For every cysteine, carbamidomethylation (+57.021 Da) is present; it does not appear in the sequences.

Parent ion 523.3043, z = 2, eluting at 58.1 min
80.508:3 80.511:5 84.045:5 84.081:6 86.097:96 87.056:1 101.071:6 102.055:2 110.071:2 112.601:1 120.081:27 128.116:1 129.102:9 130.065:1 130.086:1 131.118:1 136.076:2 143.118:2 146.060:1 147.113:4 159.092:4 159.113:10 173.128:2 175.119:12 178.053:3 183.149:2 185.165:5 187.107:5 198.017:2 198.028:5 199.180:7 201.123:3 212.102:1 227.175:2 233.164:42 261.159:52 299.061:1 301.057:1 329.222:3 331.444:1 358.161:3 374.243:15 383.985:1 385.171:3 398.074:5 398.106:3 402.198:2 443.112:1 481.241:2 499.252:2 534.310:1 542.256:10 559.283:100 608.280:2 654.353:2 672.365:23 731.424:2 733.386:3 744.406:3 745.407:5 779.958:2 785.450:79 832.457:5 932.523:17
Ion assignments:
- y1, 175.119
- y5, 559.283
- y6, 672.365
- y7, 785.450
- y8, 932.523
- b2, 261.159
- b3, 374.243
- y5-NH3, 542.256
- y6-H2O, 654.353
- a2, 233.164
- int. LL-CO, 199.180
- int. LL, 227.175
- int. PGTE, 385.171
- E-H2O immonium, 84.045
- L/I immonium, 86.097
- E immonium, 102.055
- F immonium, 120.081
Top candidate: IFLLPGTER
P(correct): 95%
Calculated mass: 1044.5968 Da
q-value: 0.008

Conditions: Source species: Schistosoma mansoni. The peptides come from proteins digested with trypsin. The spectra were recorded on Q Exactive HF.